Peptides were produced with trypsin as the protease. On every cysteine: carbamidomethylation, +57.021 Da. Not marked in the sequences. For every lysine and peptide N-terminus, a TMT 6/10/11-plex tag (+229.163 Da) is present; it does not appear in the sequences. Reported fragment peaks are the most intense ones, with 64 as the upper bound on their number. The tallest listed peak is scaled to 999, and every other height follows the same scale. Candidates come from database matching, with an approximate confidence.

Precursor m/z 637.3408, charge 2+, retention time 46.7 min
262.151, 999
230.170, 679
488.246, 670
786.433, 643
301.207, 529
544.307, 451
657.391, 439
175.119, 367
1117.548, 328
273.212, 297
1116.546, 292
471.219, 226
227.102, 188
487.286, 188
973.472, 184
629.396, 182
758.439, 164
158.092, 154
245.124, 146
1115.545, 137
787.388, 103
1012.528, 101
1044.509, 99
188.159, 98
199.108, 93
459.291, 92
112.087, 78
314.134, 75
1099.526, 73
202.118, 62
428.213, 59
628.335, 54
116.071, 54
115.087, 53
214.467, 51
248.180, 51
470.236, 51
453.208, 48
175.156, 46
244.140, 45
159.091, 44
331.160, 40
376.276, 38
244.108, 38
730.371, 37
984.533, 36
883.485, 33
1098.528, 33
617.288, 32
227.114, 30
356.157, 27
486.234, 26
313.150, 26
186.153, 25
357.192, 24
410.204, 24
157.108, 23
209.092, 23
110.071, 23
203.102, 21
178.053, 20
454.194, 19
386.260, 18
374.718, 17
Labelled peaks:
175.119	y1
262.151	y2
488.246	y4
617.288	y5
730.371	y6
787.388	y7
973.472	y8
301.207	b1
487.286	b2
544.307	b3
657.391	b4
786.433	b5
883.485	b6
1012.528	b7
157.108	y1-18
158.092	y1-17
244.140	y2-18
245.124	y2-17
470.236	y4-18
471.219	y4-17
273.212	a1
459.291	a2
629.396	a4
758.439	a5
984.533	a7
628.335	parent-18^2+
199.108	internal EP-28
209.092	internal EP-18
227.102	internal EP
244.108	internal WG
314.134	internal PES
357.192	internal WGL
486.234	internal WGLE
112.087	imm(R-17)
159.091	imm(W)
230.170	tag ion
Best candidate: AWGLEPESR
P(correct): 0.99
Modifications: only the fixed ones
Monoisotopic mass: 1272.6665 Da
Bonds covered: 8 of 8
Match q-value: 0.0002
Neutral mass: 1272.667 Da